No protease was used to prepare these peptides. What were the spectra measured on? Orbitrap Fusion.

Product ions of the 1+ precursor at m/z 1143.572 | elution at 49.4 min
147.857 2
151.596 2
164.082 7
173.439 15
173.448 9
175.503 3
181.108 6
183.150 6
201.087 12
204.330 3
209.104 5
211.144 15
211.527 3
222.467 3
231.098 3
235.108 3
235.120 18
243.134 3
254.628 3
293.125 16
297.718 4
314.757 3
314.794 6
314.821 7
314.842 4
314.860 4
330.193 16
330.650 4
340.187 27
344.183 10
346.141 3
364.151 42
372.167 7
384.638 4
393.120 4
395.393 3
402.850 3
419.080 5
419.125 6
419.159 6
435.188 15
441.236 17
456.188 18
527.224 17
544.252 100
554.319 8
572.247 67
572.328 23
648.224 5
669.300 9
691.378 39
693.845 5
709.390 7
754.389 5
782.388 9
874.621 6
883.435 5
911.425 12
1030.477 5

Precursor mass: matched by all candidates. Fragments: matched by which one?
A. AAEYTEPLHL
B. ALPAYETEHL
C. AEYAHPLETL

Answer: C

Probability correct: 99%
Fragment assignments: 201.087: b2 | 340.187: int(PLE) | 344.183: y3-H2O | 364.151: b3 | 372.167: int(YAH) | 435.188: b4 | 441.236: int(PLET) | 544.252: a5 | 554.319: y5-H2O | 572.247: b5 | 572.328: y5 | 669.300: b6 | 691.378: y6-H2O | 709.390: y6 | 754.389: a7 | 782.388: b7 | 883.435: a8 | 911.425: b8